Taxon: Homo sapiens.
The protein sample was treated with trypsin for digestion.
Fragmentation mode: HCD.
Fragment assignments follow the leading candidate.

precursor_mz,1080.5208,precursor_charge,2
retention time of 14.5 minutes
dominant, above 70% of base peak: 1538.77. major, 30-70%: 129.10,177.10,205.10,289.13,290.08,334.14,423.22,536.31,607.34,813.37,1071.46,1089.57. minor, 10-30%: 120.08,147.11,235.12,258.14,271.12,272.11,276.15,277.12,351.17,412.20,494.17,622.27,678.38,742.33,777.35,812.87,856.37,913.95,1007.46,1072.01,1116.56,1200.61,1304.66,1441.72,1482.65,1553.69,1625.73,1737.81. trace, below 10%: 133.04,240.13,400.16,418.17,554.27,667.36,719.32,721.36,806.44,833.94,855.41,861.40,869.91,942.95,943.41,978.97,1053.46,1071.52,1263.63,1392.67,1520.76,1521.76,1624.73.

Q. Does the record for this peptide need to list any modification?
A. Reportable modification: yes; carbamidomethylation on C4.

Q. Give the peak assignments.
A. 120.08 (F immonium) | 129.10 (y1-H2O) | 133.04 (C(cam) immonium) | 147.11 (y1) | 177.10 (a2) | 205.10 (b2) | 235.12 (PH internal) | 258.14 (y2-H2O) | 276.15 (y2) | 277.12 (FE internal) | 289.13 (C(+57.02)K internal) | 290.08 (EC(+57.02) internal) | 334.14 (b3) | 400.16 (EC(+57.02)K-H2O internal) | 412.20 (QPW internal) | 418.17 (EC(+57.02)K internal) | 423.22 (y3) | 494.17 (b4) | 536.31 (y4) | 554.27 (PWQAA internal) | 607.34 (y5) | 622.27 (b5) | 667.36 (PWQAAL internal) | 678.38 (y6) | 719.32 (b6) | 721.36 (y12(2+)) | 777.35 (b13(2+)) | 806.44 (y7) | 812.87 (b14(2+)) | 813.37 (b14(2+)+i) | 833.94 (y14(2+)) | 856.37 (b7) | 913.95 (y15(2+)) | 942.95 (b16(2+)) | 943.41 (b8) | 1007.46 (b17(2+)) | 1053.46 (b9-H2O) | 1071.46 (b9) | 1071.52 (p-H2O(2+)) | 1072.01 (p-NH3(2+)) | 1089.57 (y9) | 1200.61 (y10-NH3) | 1304.66 (y11) | 1441.72 (y12) | 1482.65 (b12) | 1520.76 (y13-H2O) | 1521.76 (y13-H2O+i) | 1538.77 (y13) | 1553.69 (b13) | 1624.73 (b14) | 1625.73 (b14+i) | 1737.81 (b15)

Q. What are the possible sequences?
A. GFEC(+57.02)KPHSQPWQAALFEK
Match probability: 99%
Competing matches: none

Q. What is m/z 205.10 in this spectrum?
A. The signal at m/z 205.10 is annotated b2: the first 2 residues (GF), charge 1+.